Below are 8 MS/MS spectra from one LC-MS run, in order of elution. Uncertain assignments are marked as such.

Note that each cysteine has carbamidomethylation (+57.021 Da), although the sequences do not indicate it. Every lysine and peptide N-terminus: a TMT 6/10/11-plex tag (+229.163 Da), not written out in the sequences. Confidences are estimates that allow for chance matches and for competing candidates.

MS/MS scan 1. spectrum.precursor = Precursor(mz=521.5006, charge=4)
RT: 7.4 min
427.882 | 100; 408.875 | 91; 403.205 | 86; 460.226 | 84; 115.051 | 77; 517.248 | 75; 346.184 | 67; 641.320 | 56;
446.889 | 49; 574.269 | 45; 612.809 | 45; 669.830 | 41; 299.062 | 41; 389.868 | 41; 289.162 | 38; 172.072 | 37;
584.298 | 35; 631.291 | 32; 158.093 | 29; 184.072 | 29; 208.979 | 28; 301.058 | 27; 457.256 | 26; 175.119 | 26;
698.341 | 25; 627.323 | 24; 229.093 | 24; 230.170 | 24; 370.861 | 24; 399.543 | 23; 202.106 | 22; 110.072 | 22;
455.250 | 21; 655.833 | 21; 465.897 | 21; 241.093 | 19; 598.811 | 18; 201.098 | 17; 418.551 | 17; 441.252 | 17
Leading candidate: MGRPTHSGGGGGGGGGGGGGGGGR, 0.99
Modified residues: only the fixed ones
Monoisotopic mass: 2081.9725 Da
Precursor mass error: +0.4 ppm
Cleavages seen: 15 of 23
Peaks accounted for: H immonium (110.072), internal GG (115.051), y(1)-NH3 (158.093), internal GGG (172.072), y(1) (175.119), y(5)²⁺ (202.106), internal GGGG (229.093), intact tag (230.170), y(3) (289.162), y(4) (346.184), b(9)³⁺ (370.861), b(10)³⁺ (389.868), y(5) (403.205), b(11)³⁺ (408.875), b(12)³⁺ (427.882), b(13)³⁺ (446.889), b(6)²⁺ (455.250), y(6) (460.226), b(14)³⁺ (465.897), y(7) (517.248), y(8) (574.269), b(10)²⁺ (584.298), b(11)²⁺ (612.809), y(9) (631.291), b(12)²⁺ (641.320), b(13)²⁺ (669.830), b(14)²⁺ (698.341)

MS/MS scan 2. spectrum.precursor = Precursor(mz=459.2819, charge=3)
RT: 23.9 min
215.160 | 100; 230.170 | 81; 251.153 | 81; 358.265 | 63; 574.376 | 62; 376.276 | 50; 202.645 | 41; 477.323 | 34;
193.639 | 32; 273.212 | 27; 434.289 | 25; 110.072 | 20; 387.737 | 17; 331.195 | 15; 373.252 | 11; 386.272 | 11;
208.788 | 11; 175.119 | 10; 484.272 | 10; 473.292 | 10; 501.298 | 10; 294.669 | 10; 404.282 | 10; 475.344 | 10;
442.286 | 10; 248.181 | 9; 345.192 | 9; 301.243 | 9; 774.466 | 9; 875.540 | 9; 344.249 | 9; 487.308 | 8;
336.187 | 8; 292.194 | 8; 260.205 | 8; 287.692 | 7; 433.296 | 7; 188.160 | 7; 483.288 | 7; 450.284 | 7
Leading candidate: RN[Deamidated]STIPTK, 0.99
Modified residues: deamidation on N2
Monoisotopic mass: 1374.8237 Da
Precursor mass error: +0.2 ppm
Cleavages seen: 7 of 7
Peaks accounted for: b(1)²⁺ (193.639), intact tag (230.170), b(2)²⁺ (251.153), y(3)²⁺ (287.692), b(3)²⁺ (294.669), b(4)-H2O²⁺ (336.187), b(4)²⁺ (345.192), y(1)-H2O (358.265), y(1) (376.276), b(1) (386.272), y(2) (477.323), b(2)-H2O (483.288), b(2)-NH3 (484.272), b(2) (501.298), y(3) (574.376), y(6) (875.540)

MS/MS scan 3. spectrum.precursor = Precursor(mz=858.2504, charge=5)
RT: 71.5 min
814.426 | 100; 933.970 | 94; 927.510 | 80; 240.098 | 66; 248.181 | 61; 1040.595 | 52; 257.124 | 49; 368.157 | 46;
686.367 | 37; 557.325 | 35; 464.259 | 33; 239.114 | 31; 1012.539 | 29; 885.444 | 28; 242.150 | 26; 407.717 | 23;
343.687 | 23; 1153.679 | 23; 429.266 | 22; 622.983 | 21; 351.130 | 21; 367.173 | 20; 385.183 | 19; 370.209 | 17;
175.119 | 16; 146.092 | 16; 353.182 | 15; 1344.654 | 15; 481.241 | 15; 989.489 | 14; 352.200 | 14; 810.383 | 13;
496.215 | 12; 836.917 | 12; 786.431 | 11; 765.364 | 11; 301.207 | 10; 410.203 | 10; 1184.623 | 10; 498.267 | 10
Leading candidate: AQQEQLLLQKQLQQQQQ[Deamidated]QPPSQLCTAPASSHER as its M+1 isotope, 0.10; AQQEQLLLQKQLQ[Deamidated]QQQQQPPSQLCTAPASSHER as its M+1 isotope, 0.10; AQQEQLLLQKQLQQQQ[Deamidated]QQPPSQLCTAPASSHER as its M+1 isotope, 0.10; AQQEQLLLQKQLQQQ[Deamidated]QQQPPSQLCTAPASSHER as its M+1 isotope, 0.10; something unlisted, 0.60
Peaks accounted for under the best match: y(1) (175.119), b(1) (301.207), internal QLQ (370.209), internal QQQ (385.183), internal QPPS (410.203), b(2) (429.266), internal QLQQ (498.267), b(3) (557.325), b(4) (686.367), y(7)-H2O (765.364), a(5) (786.431), y(15)-H2O²⁺ (810.383), b(5) (814.426), b(6) (927.510), b(7) (1040.595), b(8) (1153.679)

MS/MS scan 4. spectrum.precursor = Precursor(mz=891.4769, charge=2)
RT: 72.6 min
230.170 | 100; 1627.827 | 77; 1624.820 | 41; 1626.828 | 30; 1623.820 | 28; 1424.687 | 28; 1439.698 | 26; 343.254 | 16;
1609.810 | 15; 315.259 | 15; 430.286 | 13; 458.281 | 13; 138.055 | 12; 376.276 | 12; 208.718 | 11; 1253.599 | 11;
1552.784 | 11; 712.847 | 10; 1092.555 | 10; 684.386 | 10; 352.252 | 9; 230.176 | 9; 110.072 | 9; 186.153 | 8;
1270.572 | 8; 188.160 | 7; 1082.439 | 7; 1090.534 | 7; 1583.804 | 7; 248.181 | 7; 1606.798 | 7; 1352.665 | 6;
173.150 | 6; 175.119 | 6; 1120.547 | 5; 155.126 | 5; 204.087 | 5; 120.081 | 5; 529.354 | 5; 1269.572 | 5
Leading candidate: ISVYYNEATGGK with a sodium ion in place of a proton (+21.982 Da); the site is not settled, 0.90
Peaks accounted for: intact tag (230.170), a(1) (315.259), b(1) (343.254), y(1) (376.276), b(2) (430.286), b(3) (529.354), y(8) (1090.534), a(7) (1092.555), b(7) (1120.547), y(9) (1253.599), y(10) (1352.665), y(11) (1439.698)

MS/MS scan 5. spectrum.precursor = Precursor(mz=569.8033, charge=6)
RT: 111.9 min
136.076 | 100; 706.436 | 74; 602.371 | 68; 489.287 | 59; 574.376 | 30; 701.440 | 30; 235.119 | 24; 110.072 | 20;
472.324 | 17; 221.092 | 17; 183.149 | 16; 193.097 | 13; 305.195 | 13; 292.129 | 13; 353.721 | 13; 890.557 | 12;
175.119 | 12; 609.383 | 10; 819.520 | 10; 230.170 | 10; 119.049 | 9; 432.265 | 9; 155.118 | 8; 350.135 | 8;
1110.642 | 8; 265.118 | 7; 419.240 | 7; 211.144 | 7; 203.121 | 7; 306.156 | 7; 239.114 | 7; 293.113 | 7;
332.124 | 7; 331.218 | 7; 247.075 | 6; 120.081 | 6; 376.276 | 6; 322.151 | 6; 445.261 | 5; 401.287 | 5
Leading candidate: TTGIVMDSGDGVTHTVPIYEGYALPHAILR as its M+1 isotope, 0.90
Modified residues: only the fixed ones
Monoisotopic mass: 3411.7700 Da
Cleavages seen: 13 of 29
Peaks accounted for: H immonium (110.072), Y immonium (136.076), y(1) (175.119), internal PI-CO (183.149), internal GY-CO (193.097), internal PI (211.144), internal GY (221.092), intact tag (230.170), internal PH (235.119), internal TH (239.114), internal MD (247.075), internal YE-CO (265.118), internal GYA (292.129), internal YE (293.113), y(5)²⁺ (305.195), internal PHA (306.156), b(1) (331.218), internal YEG-H2O (332.124), internal YEG (350.135), y(6)²⁺ (353.721), y(3) (401.287), internal ALPH (419.240), b(2) (432.265), y(4) (472.324), b(3) (489.287), a(4) (574.376), b(4) (602.371), y(5) (609.383), b(5) (701.440), y(6) (706.436), y(7) (819.520), y(8) (890.557), y(10) (1110.642)

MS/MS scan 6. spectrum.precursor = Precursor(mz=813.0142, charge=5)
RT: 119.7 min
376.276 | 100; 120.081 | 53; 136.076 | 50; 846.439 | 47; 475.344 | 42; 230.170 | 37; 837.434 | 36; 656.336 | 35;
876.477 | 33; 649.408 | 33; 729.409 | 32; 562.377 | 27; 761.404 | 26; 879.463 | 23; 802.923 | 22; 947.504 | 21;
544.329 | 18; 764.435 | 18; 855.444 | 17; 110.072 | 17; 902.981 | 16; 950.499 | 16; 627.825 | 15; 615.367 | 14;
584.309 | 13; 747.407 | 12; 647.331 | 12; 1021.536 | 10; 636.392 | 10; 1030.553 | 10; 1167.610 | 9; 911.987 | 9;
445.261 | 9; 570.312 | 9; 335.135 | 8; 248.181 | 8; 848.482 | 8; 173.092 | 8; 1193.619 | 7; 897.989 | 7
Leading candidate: TNVANFPGHSGPITSIAFSENGYYLATAADDSSVK as its M+1 isotope, 0.95
Modified residues: only the fixed ones
Monoisotopic mass: 4059.0267 Da
Cleavages seen: 22 of 34
Peaks accounted for: H immonium (110.072), F immonium (120.081), Y immonium (136.076), internal AT (173.092), intact tag (230.170), internal NGY (335.135), y(1) (376.276), b(2) (445.261), y(2) (475.344), b(3) (544.329), y(3) (562.377), b(9)²⁺ (584.309), b(4) (615.367), b(10)²⁺ (627.825), b(11)-H2O²⁺ (647.331), y(4) (649.408), b(11)²⁺ (656.336), b(5) (729.409), y(5)-NH3 (747.407), b(13)²⁺ (761.404), y(5) (764.435), b(14)-H2O²⁺ (802.923), b(15)-H2O²⁺ (846.439), a(6) (848.482), b(15)²⁺ (855.444), b(6) (876.477), y(6) (879.463), b(16)-H2O²⁺ (902.981), b(16)²⁺ (911.987), b(17)²⁺ (947.504), y(7) (950.499), y(8) (1021.536), b(8) (1030.553), b(9) (1167.610), y(10) (1193.619)

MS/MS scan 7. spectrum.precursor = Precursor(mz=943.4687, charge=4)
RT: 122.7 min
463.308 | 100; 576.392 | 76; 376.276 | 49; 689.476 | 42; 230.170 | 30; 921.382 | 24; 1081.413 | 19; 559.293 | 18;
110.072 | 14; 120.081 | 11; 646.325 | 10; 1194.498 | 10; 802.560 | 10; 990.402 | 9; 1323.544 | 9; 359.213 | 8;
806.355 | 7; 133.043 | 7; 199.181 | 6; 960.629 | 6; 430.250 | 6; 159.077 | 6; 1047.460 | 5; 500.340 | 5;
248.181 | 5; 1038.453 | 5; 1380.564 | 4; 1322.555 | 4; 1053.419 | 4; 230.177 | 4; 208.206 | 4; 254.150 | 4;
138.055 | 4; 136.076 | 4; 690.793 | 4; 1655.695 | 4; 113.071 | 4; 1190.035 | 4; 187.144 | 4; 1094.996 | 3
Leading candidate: EAESCDCLQ[Deamidated]GFQLTHSLGGGTGSGMGTLLISK, 0.90
Modified residues: deamidation on Q9
Monoisotopic mass: 3769.8367 Da
Precursor mass error: +2.4 ppm
Cleavages seen: 18 of 31
Peaks accounted for: H immonium (110.072), F immonium (120.081), C(cam) immonium (133.043), internal GT (159.077), intact tag (230.170), b(1) (359.213), y(1) (376.276), b(2) (430.250), y(2) (463.308), b(3) (559.293), y(3) (576.392), b(4) (646.325), y(4) (689.476), y(5) (802.560), b(5) (806.355), b(6) (921.382), y(7) (960.629), b(16)-H2O²⁺ (1038.453), b(16)²⁺ (1047.460), a(7) (1053.419), b(7) (1081.413), b(17)-H2O²⁺ (1094.996), b(8) (1194.498), b(9) (1323.544), b(10) (1380.564), b(12) (1655.695)

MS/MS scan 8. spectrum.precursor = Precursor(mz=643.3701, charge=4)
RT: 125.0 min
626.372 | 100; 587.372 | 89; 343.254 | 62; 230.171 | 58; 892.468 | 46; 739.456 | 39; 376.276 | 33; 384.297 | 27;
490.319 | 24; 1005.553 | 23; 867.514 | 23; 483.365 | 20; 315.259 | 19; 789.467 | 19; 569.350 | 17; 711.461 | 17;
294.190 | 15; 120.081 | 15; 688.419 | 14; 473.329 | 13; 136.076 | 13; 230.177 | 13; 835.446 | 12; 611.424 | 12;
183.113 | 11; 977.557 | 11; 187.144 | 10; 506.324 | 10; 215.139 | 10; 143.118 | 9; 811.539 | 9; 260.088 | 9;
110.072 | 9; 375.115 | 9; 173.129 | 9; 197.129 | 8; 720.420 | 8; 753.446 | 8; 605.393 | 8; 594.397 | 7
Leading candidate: IPEGIQVDSDGLITITTPNK as its M+1 isotope, 0.99
Modified residues: only the fixed ones
Monoisotopic mass: 2568.4416 Da
Cleavages seen: 10 of 19
Peaks accounted for: internal IT-CO (187.144), internal IT-H2O (197.129), internal IT (215.139), intact tag (230.171), internal SDG (260.088), y(3)²⁺ (294.190), a(1) (315.259), b(1) (343.254), internal DSDG (375.115), y(1) (376.276), y(2) (490.319), b(3) (569.350), y(3) (587.372), b(4) (626.372), y(4) (688.419), a(5) (711.461), b(5) (739.456), y(5) (789.467), b(6) (867.514)

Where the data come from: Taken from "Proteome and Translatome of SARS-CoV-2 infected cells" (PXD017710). Material from Homo sapiens was analysed. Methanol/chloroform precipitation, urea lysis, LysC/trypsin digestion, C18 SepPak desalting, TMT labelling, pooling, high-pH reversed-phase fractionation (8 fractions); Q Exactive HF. Cleavage enzyme: trypsin. Instrument = Q Exactive HF; fragmentation = HCD.